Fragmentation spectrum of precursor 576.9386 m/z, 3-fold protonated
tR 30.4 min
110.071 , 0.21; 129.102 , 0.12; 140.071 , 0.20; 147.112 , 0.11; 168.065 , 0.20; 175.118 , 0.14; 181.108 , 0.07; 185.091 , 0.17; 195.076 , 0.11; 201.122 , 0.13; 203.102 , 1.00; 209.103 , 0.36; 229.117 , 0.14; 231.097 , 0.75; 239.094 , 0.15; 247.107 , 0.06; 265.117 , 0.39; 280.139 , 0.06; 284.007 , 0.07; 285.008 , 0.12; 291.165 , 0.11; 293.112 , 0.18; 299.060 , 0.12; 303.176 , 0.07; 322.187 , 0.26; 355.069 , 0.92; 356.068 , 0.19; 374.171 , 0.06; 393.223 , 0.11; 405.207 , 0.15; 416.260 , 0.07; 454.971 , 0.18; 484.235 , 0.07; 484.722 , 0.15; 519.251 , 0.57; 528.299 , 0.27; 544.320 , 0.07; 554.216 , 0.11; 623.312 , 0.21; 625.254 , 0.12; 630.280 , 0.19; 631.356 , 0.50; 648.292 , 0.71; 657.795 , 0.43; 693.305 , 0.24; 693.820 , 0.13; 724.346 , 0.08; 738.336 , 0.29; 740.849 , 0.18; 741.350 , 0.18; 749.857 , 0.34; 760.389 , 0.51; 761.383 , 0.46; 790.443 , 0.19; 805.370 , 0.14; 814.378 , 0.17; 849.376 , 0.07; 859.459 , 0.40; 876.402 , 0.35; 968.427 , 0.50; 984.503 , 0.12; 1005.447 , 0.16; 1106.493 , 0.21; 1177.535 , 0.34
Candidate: TEIAHATEDLENNGSK 99%
Mods: none
Calculated mass: 1727.7962 Da
Mass error: -1.3 ppm
Intensity explained: 57%
Residues the ladder does not order: I3-A4, G14-S15
Assigned peaks: 110.071 (imm. H); 129.102 (y(1)-H2O); 147.112 (y(1)); 181.108 (int AH-CO); 201.122 (int DL-CO); 203.102 (a(2)); 209.103 (int AH); 229.117 (int DL); 231.097 (b(2)); 280.139 (int AHA); 291.165 (y(3)); 322.187 (int IAH); 393.223 (int IAHA); 405.207 (y(4)); 484.722 (b(9) 2+); 519.251 (y(5)); 623.312 (b(6)); 630.280 (y(6)-H2O); 648.292 (y(6)); 657.795 (y(12) 2+); 740.849 (y(14)-H2O 2+); 741.350 (y(14)-NH3 2+); 749.857 (y(14) 2+); 761.383 (y(7)); 805.370 (y(15)-H2O 2+); 814.378 (y(15) 2+); 876.402 (y(8)); 968.427 (b(9)); 1005.447 (y(9)); 1106.493 (y(10)); 1177.535 (y(11))

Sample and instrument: The sample was sourced from Homo sapiens. The spectra were recorded with HCD fragmentation.